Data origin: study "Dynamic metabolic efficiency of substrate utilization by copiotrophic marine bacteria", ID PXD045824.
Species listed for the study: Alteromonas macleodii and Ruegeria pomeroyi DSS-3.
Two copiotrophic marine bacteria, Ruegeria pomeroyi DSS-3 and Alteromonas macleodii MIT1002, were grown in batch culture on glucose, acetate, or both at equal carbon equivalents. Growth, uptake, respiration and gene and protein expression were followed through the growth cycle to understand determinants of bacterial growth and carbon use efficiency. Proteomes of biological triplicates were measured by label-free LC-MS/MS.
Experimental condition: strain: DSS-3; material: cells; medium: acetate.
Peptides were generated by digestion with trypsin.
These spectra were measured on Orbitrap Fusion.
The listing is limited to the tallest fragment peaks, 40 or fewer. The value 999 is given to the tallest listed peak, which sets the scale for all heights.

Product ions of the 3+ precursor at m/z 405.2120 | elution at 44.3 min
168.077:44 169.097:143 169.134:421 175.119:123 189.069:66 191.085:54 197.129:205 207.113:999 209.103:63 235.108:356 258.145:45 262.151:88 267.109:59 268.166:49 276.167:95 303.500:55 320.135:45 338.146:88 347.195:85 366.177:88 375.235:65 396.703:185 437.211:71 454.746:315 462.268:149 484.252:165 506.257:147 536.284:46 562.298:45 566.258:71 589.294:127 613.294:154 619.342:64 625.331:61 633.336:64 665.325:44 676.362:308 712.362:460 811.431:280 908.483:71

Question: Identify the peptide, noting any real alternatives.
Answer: AYAPVVEHAEK (99%)

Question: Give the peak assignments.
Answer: AP internal 169.097, PV-28 internal 169.134, PV internal 197.129, a2 207.113, HA internal 209.103, b2 235.108, y2-18 258.145, EH internal 267.109, APV internal 268.166, y8(3+) 303.500, EHA-18 internal 320.135, EHA internal 338.146, y3 347.195, VEH internal 366.177, y8(2+) 454.746, y4 484.252, PVVEH internal 562.298, y5 613.294, PVVEHA internal 633.336, y6 712.362, y7 811.431, y8 908.483